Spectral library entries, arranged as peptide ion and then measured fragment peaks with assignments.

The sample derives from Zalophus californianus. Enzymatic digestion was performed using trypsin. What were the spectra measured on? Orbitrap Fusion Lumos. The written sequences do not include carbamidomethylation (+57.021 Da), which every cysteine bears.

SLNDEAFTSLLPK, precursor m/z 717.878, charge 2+
101.071 95
102.055 45 E immonium
110.071 243
120.081 402 F immonium
129.103 243 y1-H2O
130.065 99
130.087 72 y1-NH3
133.043 63
136.076 314
143.118 88
147.113 211 y1
159.092 196
159.113 221
171.113 72
173.129 999 a2
175.120 169
177.103 65
183.113 98 b2-H2O
183.150 136 internal LP-CO
187.109 281
187.145 53
201.124 380 b2
202.083 58 internal ND-CO
204.136 64
205.098 47
211.145 133 internal LP
226.120 70
226.156 133 y2-H2O
228.136 51 internal LN
230.078 140 internal ND
235.109 54
244.167 793 y2
284.164 48
296.198 46
299.174 77
301.189 163
357.253 142 y3
359.122 90 internal NDE
417.260 97
431.232 48
491.253 46
502.272 73
557.370 92 y5
568.321 155
658.417 142 y6
688.367 63
689.365 85
690.363 98
701.352 77
805.488 214 y7
826.425 158
851.460 51
852.437 49
860.401 54
876.520 196 y8
925.496 148
951.492 46
979.537 103
989.539 98
1005.567 79 y9
1020.547 45
1120.595 84 y10
1135.635 288
1234.643 119 y11
Assignment confidence: high

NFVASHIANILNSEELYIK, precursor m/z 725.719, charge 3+
110.071 175 H immonium
120.081 488 F immonium
129.103 158 y1-H2O
130.065 150
130.086 123 y1-NH3
136.076 416 Y immonium
147.113 230 y1
159.092 109
175.087 107
217.098 148
227.104 97
234.125 999 a2
235.125 120
249.161 110 internal LY-CO
260.198 197 y2
262.120 359 b2
277.156 84 internal LY
296.137 163 internal ASH
346.126 115 internal SEE
361.189 238 b3
380.174 111
395.206 130 internal VASH
409.221 115 internal ASHI
421.212 86
423.262 280 y3
459.212 89 internal SEEL
460.169 166 internal NSEE
508.289 110
536.347 184 y4
556.231 88
573.255 154
594.300 183
620.309 84
638.312 87 b6-H2O
656.318 175 b6
665.388 172 y5
693.371 213
707.383 112
719.297 86
736.320 110
761.345 98
769.403 249 b7
779.356 108
783.372 97
794.430 130 y6
806.451 121
840.440 293 b8
881.465 321 y7
909.463 84
926.487 105 a9
937.460 137 b9-NH3
946.439 102
954.484 843 b9
978.485 188 y8-NH3
987.441 188
995.509 725 y8
1005.453 98
1050.541 92 b10-NH3
1067.568 398 b10
1091.569 87 y9-NH3
1100.527 107
1108.591 288 y9
1118.544 91
1406.753 139 y12
Assignment confidence: high

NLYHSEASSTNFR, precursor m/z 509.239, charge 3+
110.071 494 H immonium
136.075 174 Y immonium
141.103 80
147.364 62
155.118 246
166.061 183
175.119 290 y1
183.113 222
200.140 999 a2
207.435 66
225.098 107 internal HS
228.113 78
228.136 149 b2
272.207 68
273.136 223 internal YH-CO
284.105 158
294.648 103
301.131 691 internal YH
305.162 167 y2-NH3
322.188 226 y2
334.636 81
338.166 74
341.645 128
354.145 124 internal HSE
370.150 72 internal YHS-H2O
387.748 69
388.164 96 internal YHS
402.183 66
414.803 124
419.202 134 y3-NH3
425.178 126 internal HSEA
436.232 552 y3
473.750 96
490.722 93 y9-H2O 2+
494.205 134
511.235 73 b4-NH3
528.255 97 b4
537.280 627 y4
550.254 73
559.257 183 y10-H2O 2+
568.263 236 y10 2+
588.286 237
624.313 919 y5
632.274 77
640.792 92 y11-H2O 2+
657.266 89
675.327 151
685.291 113
693.335 100 y6-H2O
710.282 208
711.343 723 y6
726.322 129 b6-H2O
727.316 91 b6-NH3
744.327 185 b6
746.345 85
781.309 116
782.382 400 y7
815.377 109 b7
911.428 250 y8
912.418 122
934.798 75
962.447 111
980.442 200 y9-H2O
998.458 944 y9
Assignment confidence: high

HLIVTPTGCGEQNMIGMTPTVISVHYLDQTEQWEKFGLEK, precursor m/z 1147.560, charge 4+
110.072 374 H immonium
129.103 149 y1-H2O
171.114 141 internal IG
181.098 134 internal TP-H2O
199.108 153 internal TP
216.099 126
223.156 446 a2
226.083 118
243.110 191 internal QN
251.151 999 b2
280.167 179 internal VTP-H2O
290.118 119 internal GMT
298.178 195 internal VTP
346.225 378 b3-H2O
364.236 560 b3
411.262 157 internal IVTP
446.264 297 y4
463.304 673 b4
546.343 460 b5-H2O
564.353 695 b5
569.278 109
593.331 390 y5
602.225 157 internal PTGCGE
682.356 110
704.341 256 b13 2+
704.842 260 b13 2+ isotope
721.426 292 y6
730.286 141
734.420 128
762.446 168 b7
769.859 269 b14 2+
770.364 277 b14 2+ isotope
819.471 145 b8
844.329 315
850.467 176 y7
945.376 164
975.373 276
979.505 282 b9
1026.002 116 y16 2+
1036.537 312 b10
1119.549 212 b21 2+
1160.508 144
1164.600 110 y9
1165.573 418 b11
1175.548 112
1176.091 161 b22 2+
1293.631 257 b12
1315.668 114 y22-NH3 2+
1324.175 280 y22 2+
1324.674 699 y22 2+ isotope
1375.190 202
1395.698 109
1407.658 226 b13
1440.695 120
1468.730 190 y25 2+
1469.229 452 y25 2+ isotope
1470.706 186
1522.747 182 y12
1525.772 164
1538.703 133 b14
1539.709 140 b14 isotope
1638.782 121 b30-H2O 2+
1750.847 126 y14
1751.872 167
Assignment confidence: high

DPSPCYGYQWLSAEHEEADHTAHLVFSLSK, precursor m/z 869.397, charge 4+
101.071 161 Q immonium
110.072 589 H immonium
115.087 179
129.103 369 y1-H2O
130.066 183
130.087 204 y1-NH3
133.044 250 C(cam) immonium
136.076 733 Y immonium
147.114 332 y1
157.098 194
159.093 724 W immonium
167.082 215
185.093 999 a2
193.098 145
213.088 844 b2
216.136 165 y2-H2O
230.097 500 internal PC-CO
234.146 645 y2
240.100 165
244.167 483
258.093 916 internal PC
265.084 143
282.111 403 b3-H2O
292.132 204 internal YQ
296.109 282
300.121 727 b3
345.125 156 internal SPC
347.232 200 y3
349.153 183 internal GYQ
381.126 270 internal CYG
421.158 248 internal PCY
434.264 379 y4
465.778 139 y8 2+
478.182 183 internal PCYG
501.316 192
581.334 590 y5
613.249 189
620.348 163 y11 2+
641.245 160 internal PCYGY
658.273 189
680.403 487 y6
687.420 426
714.815 162
769.304 289 internal PCYGYQ
777.296 136 b7
793.489 353 y7
794.870 137
795.353 167
910.956 291 y16 2+
930.548 373 y8
955.387 155
982.430 168
1001.585 260 y9
1010.998 135 y18 2+
1011.497 187 y18 2+ isotope
1045.505 170 y19-H2O 2+
1054.512 547 y19 2+
1068.430 268
1102.610 219
1110.633 205
1111.056 345 y20 2+
1204.096 295 y21 2+
1239.691 248 y11
1259.611 173 y22-NH3 2+
Assignment confidence: high

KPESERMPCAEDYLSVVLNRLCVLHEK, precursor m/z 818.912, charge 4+
101.071 121
110.071 999 H immonium
120.081 289
129.102 795 y1-H2O
130.065 104
130.086 105 y1-NH3
136.076 424 Y immonium
147.113 152 y1
159.092 150
175.119 388
183.113 106 internal LS-H2O
185.165 228 internal VL-CO
199.108 152 internal PE-CO
201.124 113 internal LS
209.128 105 y5 3+
213.160 115 internal VL
226.155 250 b2
227.103 214 internal PE
240.135 132
251.151 97 internal LH
258.145 421 y2-H2O
267.110 255 internal HE
276.156 314 y2
285.122 101
290.147 109
301.188 125
373.152 133
413.216 426 y3
462.269 337
526.300 144 y4
573.291 157
651.761 284
715.807 158 b12 2+
716.311 161 b12 2+ isotope
783.946 209 y13 2+
787.393 134
797.343 125 b13 2+
801.397 411
802.380 389
814.661 182 precursor-NH3 4+
814.910 355 precursor-NH3 4+ isotope
815.161 271 precursor-NH3 4+ 2nd isotope
840.482 147 y14 2+
853.887 105 b14 2+
883.426 98 b22 3+
922.023 116 y15 2+
973.484 180 y24 3+
1000.486 121
1016.504 205 y25 3+
1019.526 107
1043.182 167
1048.855 689 y26 3+
1154.668 173
1208.620 104
1247.616 122
1281.702 119 y10
1296.130 106
1302.527 262
1310.142 97
1310.630 202
1352.671 189
1366.672 325
1380.785 107 y11
1431.222 99
Assignment confidence: high